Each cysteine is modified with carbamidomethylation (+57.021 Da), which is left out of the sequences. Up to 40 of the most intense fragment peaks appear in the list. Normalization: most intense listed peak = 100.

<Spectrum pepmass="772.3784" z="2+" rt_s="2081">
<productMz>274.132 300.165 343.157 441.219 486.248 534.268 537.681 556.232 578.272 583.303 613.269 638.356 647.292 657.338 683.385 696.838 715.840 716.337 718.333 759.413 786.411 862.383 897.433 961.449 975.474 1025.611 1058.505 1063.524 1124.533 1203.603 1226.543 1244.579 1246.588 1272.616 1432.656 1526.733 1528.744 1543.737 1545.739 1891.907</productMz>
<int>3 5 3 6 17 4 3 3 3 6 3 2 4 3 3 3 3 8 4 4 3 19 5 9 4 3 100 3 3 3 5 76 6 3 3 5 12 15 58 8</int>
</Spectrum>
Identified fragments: 1058.505 (y10), 1244.579 (y11), 862.383 (y8), 486.248 (b3), 1543.737 (prec), 961.449 (y9), 583.303 (b4), 300.165 (b2), 718.333 (y6), 647.292 (y5), 715.840 (y12++)
Likeliest peptide: IWWPVGSADEVER [99%]
Molecular formula: C71H102N18O21 | Theoretical neutral mass: 1542.7467 Da | From protein: NAD-dependent epimerase/dehydratase domain-containing protein (PDIGIT_LOCUS12182, A0A9W4URJ1) | Location: 325-337 | Neutral mass: 1542.742 Da | Residues the ladder does not order: G6-S7, D9-R13

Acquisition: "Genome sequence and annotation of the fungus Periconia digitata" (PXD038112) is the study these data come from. Sample species: Periconia digitata. Conditions of this sample: strain: Y3 (CNCM I-4278); material: mycelium. Protease: trypsin. Run on timsTOF Pro.